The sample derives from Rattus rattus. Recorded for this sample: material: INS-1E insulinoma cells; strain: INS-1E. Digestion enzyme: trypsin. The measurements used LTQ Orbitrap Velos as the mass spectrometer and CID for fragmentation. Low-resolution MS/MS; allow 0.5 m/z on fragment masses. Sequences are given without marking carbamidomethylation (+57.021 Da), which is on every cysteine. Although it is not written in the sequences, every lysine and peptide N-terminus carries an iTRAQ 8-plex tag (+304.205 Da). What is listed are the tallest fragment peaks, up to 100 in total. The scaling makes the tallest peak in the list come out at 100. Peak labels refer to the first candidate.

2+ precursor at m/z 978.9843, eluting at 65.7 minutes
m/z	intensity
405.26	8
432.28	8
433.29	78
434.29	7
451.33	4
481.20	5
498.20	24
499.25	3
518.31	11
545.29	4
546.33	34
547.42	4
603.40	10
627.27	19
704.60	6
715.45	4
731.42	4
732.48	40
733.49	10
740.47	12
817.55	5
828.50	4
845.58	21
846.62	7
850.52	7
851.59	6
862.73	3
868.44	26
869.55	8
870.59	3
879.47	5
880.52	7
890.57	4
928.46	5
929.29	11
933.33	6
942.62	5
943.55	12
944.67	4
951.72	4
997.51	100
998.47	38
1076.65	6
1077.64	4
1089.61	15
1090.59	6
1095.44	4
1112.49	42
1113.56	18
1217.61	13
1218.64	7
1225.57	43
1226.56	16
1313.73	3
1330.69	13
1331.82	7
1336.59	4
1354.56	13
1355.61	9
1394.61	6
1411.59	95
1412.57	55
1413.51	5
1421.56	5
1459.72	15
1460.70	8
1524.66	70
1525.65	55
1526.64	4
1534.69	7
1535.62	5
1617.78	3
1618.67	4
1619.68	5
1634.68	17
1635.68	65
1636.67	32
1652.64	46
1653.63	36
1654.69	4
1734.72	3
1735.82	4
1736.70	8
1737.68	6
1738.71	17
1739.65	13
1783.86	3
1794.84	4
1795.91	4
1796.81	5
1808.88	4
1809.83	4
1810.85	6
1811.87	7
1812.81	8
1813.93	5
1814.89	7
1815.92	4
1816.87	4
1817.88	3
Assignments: 405.26 -> a1; 433.29 -> b1; 434.29 -> b1 isotope; 481.20 -> y3-17; 498.20 -> y3; 518.31 -> a2; 546.33 -> b2; 547.42 -> b2 isotope; 603.40 -> b3; 627.27 -> y4; 715.45 -> b4-17; 732.48 -> b4; 733.49 -> b4 isotope; 740.47 -> y5; 817.55 -> a5; 828.50 -> b5-17; 845.58 -> b5; 846.62 -> b5 isotope; 868.44 -> y6; 869.55 -> y6 isotope; 942.62 -> b6-18; 943.55 -> b6-17; 944.67 -> b6-17 isotope; 997.51 -> y7; 998.47 -> y7 isotope; 1089.61 -> b7; 1090.59 -> b7 isotope; 1095.44 -> y8-17; 1112.49 -> y8; 1113.56 -> y8 isotope; 1217.61 -> b8; 1218.64 -> b8 isotope; 1225.57 -> y9; 1226.56 -> y9 isotope; 1313.73 -> b9-17; 1330.69 -> b9; 1331.82 -> b9 isotope; 1336.59 -> y10-18; 1354.56 -> y10; 1355.61 -> y10 isotope; 1394.61 -> y11-17; 1411.59 -> y11; 1412.57 -> y11 isotope; 1459.72 -> b10; 1460.70 -> b10 isotope; 1524.66 -> y12; 1525.65 -> y12 isotope; 1619.68 -> b11
Suggested sequence: QIGEIDEQIECYR
Certainty: secure, 99%
Mass error: -1.3 ppm
Explained intensity: 69%
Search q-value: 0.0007
Protein: Zinc finger protein 830 (Znf830, Q3MHS2)
Residues: 302-314